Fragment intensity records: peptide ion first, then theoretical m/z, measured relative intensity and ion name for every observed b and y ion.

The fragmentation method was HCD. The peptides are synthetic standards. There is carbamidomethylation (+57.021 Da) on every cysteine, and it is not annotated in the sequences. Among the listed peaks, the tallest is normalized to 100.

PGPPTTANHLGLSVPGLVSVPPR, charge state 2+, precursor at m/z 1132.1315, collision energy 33
	155.081;19 <b(2)>
	175.119;40 <y(1)>
	252.134;12 <b(3)>
	369.224;53 <y(3)>
	555.325;12 <y(5)>
	736.362;14 <b(8)>
	921.552;82 <y(9)>
	986.505;19 <b(10)>
	1055.094;100 <y(21)^2>
	1083.605;16 <y(22)^2>
	1107.652;43 <y(11)>
	1156.611;12 <b(12)>
	1220.736;16 <y(12)>
	1277.758;92 <y(13)>
	1342.711;19 <b(14)>
	1390.842;58 <y(14)>
	1527.901;26 <y(15)>
	1641.943;18 <y(16)>
	1712.981;16 <y(17)>

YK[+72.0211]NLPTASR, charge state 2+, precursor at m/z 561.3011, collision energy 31
	175.119;20 <y(1)>
	262.151;4 <y(2)>
	266.148;1 <y(5)^2>
	333.188;4 <y(3)>
	344.687;1 <b(5)^2>
	364.187;31 <b(2)>
	430.729;1 <b(7)^2>
	434.236;6 <y(4)>
	478.230;28 <b(3)>
	479.769;5 <y(8)^2>
	531.289;76 <y(5)>
	591.314;6 <b(4)>
	644.373;17 <y(6)>
	688.366;2 <b(5)>
	758.416;100 <y(7)>
	789.414;1 <b(6)>
	958.532;9 <y(8)>

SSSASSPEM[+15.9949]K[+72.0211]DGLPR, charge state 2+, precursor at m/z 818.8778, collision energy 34
	175.071;3 <b(2)>
	175.119;100 <y(1)>
	272.172;15 <y(2)>
	442.277;11 <y(4)>
	557.304;4 <y(5)>
	565.779;20 <y(9)^2>
	609.295;3 <y(10)^2>
	757.420;6 <y(6)>
	904.456;3 <y(7)>
	1033.498;3 <y(8)>
	1130.551;24 <y(9)>
	1217.583;7 <y(10)>
	1304.615;6 <y(11)>
	1462.637;38 <b(14)>

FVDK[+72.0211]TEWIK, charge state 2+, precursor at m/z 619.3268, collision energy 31
	147.113;100 <y(1)>
	247.144;42 <b(2)>
	260.197;27 <y(2)>
	362.171;9 <b(3)>
	446.276;33 <y(3)>
	496.258;11 <y(7)^2>
	545.793;6 <y(8)^2>
	575.319;14 <y(4)>
	663.335;2 <b(5)>
	676.366;39 <y(5)>
	792.377;2 <b(6)>
	876.483;27 <y(6)>
	978.457;1 <b(7)>
	991.509;88 <y(7)>
	1090.578;11 <y(8)>

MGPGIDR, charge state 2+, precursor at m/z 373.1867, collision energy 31
	175.119;33 <y(1)>
	189.069;26 <b(2)>
	279.156;100 <y(5)^2>
	286.122;3 <b(3)>
	290.146;10 <y(2)>
	307.666;9 <y(6)^2>
	343.143;1 <b(4)>
	403.230;13 <y(3)>
	456.228;1 <b(5)>
	460.251;59 <y(4)>
	557.304;36 <y(5)>
	571.254;1 <b(6)>
	614.326;57 <y(6)>